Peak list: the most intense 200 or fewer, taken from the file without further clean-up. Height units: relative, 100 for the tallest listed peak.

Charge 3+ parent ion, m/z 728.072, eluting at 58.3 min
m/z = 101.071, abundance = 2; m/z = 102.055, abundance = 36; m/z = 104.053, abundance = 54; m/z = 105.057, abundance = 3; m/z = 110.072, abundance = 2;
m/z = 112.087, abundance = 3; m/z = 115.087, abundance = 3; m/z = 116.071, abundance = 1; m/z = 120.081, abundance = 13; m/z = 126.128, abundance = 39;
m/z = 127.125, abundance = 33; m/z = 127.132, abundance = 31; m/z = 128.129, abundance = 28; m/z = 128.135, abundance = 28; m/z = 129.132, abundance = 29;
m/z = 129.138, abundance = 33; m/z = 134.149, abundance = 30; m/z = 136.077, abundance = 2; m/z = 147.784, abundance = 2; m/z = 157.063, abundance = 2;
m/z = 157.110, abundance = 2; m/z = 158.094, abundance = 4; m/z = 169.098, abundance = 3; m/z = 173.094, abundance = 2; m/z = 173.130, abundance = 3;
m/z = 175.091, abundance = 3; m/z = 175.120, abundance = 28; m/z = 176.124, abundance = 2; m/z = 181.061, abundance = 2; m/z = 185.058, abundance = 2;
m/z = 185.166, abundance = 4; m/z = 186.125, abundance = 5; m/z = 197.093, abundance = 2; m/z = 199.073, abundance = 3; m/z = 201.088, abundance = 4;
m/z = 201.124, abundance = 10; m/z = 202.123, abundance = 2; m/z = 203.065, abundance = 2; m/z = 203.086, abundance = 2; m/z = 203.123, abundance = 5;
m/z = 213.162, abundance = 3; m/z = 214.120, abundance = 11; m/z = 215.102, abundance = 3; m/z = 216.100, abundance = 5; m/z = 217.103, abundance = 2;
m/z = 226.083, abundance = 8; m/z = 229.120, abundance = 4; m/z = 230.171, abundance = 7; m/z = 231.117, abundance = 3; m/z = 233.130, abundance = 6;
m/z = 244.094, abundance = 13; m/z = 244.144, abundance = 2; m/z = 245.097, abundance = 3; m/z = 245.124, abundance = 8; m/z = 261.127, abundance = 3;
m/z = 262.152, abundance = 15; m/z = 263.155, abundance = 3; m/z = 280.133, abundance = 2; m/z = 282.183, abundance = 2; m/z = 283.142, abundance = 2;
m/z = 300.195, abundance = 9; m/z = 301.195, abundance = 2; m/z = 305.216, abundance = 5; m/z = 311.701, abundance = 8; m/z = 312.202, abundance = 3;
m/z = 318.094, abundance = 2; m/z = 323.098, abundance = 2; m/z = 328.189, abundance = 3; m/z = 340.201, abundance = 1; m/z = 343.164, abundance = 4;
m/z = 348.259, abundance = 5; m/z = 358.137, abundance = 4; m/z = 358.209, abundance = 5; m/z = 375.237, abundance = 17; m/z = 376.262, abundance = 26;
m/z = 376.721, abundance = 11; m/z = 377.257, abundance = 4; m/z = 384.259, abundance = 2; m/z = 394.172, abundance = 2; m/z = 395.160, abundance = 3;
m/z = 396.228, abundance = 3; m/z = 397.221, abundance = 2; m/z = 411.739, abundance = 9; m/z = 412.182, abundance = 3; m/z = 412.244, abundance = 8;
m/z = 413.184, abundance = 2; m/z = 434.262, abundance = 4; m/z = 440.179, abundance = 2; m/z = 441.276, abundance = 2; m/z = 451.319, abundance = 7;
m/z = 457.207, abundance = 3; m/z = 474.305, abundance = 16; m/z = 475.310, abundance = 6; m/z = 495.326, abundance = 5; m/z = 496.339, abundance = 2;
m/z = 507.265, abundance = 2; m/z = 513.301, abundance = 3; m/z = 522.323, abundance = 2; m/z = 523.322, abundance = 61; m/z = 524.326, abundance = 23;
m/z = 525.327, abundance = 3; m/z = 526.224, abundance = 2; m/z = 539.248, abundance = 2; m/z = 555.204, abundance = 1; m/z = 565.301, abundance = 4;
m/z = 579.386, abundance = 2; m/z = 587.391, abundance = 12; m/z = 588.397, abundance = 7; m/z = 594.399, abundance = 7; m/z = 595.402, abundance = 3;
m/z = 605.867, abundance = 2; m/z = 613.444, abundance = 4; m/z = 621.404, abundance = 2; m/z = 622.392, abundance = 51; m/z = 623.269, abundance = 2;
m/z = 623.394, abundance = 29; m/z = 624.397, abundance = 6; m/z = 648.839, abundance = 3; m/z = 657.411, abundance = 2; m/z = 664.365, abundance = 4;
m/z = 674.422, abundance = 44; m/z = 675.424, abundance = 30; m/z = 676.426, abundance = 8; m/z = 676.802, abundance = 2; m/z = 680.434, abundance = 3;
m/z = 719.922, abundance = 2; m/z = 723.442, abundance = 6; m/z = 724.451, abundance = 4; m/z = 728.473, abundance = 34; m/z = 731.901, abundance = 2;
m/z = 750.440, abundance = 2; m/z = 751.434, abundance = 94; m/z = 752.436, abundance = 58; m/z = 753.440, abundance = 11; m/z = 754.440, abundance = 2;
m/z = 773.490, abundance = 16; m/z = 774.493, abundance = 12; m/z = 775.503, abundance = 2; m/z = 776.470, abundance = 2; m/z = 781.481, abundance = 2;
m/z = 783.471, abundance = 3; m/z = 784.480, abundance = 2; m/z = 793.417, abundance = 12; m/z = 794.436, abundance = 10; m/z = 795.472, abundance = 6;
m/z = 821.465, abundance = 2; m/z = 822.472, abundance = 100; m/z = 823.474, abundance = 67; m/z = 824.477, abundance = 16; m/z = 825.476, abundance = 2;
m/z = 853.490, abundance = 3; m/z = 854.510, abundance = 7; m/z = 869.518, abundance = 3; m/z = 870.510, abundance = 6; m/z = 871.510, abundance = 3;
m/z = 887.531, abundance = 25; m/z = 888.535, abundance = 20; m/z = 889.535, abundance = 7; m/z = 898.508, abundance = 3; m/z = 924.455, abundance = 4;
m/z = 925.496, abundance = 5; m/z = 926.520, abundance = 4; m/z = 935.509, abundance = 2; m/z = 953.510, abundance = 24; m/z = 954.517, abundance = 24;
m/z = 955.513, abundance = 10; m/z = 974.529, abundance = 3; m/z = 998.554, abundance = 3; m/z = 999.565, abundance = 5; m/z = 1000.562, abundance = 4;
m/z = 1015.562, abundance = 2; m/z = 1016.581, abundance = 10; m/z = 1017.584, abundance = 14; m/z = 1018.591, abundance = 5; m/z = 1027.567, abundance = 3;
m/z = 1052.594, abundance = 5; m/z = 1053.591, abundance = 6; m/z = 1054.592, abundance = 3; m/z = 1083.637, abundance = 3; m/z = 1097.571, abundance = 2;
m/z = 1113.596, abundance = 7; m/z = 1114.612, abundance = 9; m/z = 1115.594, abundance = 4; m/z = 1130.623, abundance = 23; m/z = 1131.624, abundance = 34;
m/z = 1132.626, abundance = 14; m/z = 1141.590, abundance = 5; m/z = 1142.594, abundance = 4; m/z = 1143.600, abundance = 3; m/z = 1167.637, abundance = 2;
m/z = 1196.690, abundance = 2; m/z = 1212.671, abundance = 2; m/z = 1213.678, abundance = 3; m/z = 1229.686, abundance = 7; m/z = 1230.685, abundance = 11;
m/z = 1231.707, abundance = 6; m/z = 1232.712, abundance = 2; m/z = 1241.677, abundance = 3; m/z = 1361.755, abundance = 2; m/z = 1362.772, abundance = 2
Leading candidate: [TMTpro]-AFVEAMVNENVSLVISR
P(correct): 99%
PTMs: a TMTpro tag on the N-terminus
Theoretical neutral mass: 2181.1788 Da
Intensity explained: 75%
Cleavages seen: 15 of 16
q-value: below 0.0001
Species: Mus musculus
Neutral mass: 2181.194 Da
Residues whose order the peaks leave open: A1-F2
Ions assigned: immonium E = 102.06, immonium M = 104.05, immonium M iso1 = 105.06, immonium R-NH3 = 112.09, immonium F = 120.08, reporter ion = 126.13, reporter ion = 127.13, reporter ion = 127.13, reporter ion = 128.13, reporter ion = 128.14, reporter ion = 129.13, reporter ion = 129.14, reporter ion = 134.15, y1-H2O = 157.11, y1-NH3 = 158.09, int EA-CO = 173.09, int SL-CO = 173.13, int AM-CO = 175.09, y1 = 175.12, y1 iso1 = 176.12, int LV-CO = 185.17, int VN-CO = 186.13, int EA = 201.09, int SL = 201.12, int AM = 203.09, int MV-CO = 203.12, int LV = 213.16, int VN = 214.12, int NE-CO = 216.10, int NE-H2O = 226.08, int VE = 229.12, int MV = 231.12, int NE = 244.09, y2-H2O = 244.14, int NE iso1 = 245.10, y2-NH3 = 245.12, y2 = 262.15, y2 iso1 = 263.16, int VSL-H2O = 282.18, int VSL = 300.20, int VSL iso1 = 301.20, intact tag = 305.22, int VNE = 343.16, a1 = 348.26, int NEN = 358.14, y3-NH3 = 358.21, y3 = 375.24, int VNEN = 457.21, y4 = 474.31, y4 iso1 = 475.31, a2 = 495.33, b2 = 523.32, b2 iso1 = 524.33, b2 iso2 = 525.33, y5 = 587.39, y5 iso1 = 588.40, a3 = 594.40, a3 iso1 = 595.40, b3 = 622.39, b3 iso1 = 623.39, b3 iso2 = 624.40, y6 = 674.42, y6 iso1 = 675.42, y6 iso2 = 676.43, a4 = 723.44, a4 iso1 = 724.45, b4 = 751.43, b4 iso1 = 752.44, b4 iso2 = 753.44, b4 iso3 = 754.44, y7 = 773.49, y7 iso1 = 774.49, y7 iso2 = 775.50, b5 = 822.47, b5 iso1 = 823.47, b5 iso2 = 824.48, b5 iso3 = 825.48, y8-H2O = 869.52, y8-NH3 = 870.51, y8-NH3 iso1 = 871.51, y8 = 887.53, y8 iso1 = 888.54, y8 iso2 = 889.54, b6-H2O = 935.51, b6 = 953.51, b6 iso1 = 954.52, b6 iso2 = 955.51, y9 = 1016.58, y10-NH3 = 1113.60, y10 = 1130.62, y11-NH3 = 1212.67, y11 = 1229.69

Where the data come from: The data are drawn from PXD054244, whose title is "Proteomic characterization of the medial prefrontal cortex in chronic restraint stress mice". Sample source (organism): Mus musculus. The sample: material: medial prefrontal cortex. Digestion of the proteins employed trypsin. Which instrument? Orbitrap Fusion Lumos.